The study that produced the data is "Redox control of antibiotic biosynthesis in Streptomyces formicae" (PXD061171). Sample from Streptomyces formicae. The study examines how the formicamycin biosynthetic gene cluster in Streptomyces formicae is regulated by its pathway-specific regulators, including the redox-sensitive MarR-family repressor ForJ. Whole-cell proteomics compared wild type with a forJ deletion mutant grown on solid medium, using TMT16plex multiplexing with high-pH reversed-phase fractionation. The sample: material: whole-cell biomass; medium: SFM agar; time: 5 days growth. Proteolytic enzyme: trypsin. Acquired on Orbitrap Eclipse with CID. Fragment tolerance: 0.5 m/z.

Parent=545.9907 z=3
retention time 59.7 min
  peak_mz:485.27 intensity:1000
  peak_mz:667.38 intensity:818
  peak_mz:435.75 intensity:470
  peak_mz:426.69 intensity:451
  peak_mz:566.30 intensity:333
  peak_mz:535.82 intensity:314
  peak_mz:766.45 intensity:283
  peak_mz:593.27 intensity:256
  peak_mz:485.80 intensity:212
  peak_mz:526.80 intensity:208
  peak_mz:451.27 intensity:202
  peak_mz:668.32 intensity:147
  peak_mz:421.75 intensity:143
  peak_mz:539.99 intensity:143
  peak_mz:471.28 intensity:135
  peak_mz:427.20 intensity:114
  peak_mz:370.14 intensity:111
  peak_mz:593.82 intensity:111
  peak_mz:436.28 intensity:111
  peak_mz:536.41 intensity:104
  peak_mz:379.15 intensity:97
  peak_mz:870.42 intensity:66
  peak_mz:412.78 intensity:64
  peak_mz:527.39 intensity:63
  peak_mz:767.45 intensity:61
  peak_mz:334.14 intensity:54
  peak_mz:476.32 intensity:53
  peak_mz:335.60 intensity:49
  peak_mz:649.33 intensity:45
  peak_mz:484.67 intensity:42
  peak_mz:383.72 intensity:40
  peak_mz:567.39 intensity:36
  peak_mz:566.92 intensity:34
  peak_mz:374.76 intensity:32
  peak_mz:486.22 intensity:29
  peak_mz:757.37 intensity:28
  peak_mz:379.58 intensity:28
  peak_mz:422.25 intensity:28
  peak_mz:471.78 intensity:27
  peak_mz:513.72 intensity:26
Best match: (+304.21)-HLDSIVTDK(+304.21) (almost certain, 99%)
Modifications: a TMTpro tag on the N-terminus and a TMTpro tag on K9
Theoretical neutral mass: 1634.9489 Da
Matched intensity: 79%
Cleavages seen: 5 of 8
Source protein: ABC transport protein BldKB (KY5_5222c, A0A291QEL2)
Location: 199-207
Organism: Streptomyces formicae
Neutral mass: 1634.950 Da
Fragment matches: 334.14 (y3(2+)), 370.14 (b4-18(2+)), 374.76 (y4-18(2+)), 379.15 (b4(2+)), 383.72 (y4(2+)), 426.69 (b5-18(2+)), 435.75 (b5(2+)), 451.27 (y1), 476.32 (b6-18(2+)), 485.27 (b6(2+)), 526.80 (b7-18(2+)), 535.82 (b7(2+)), 539.99 (p-18(3+)), 566.30 (y2), 593.27 (b8(2+)), 649.33 (y3-18), 667.38 (y3), 668.32 (y3 iso1), 757.37 (b4), 766.45 (y4), 767.45 (y4 iso1), 870.42 (b5)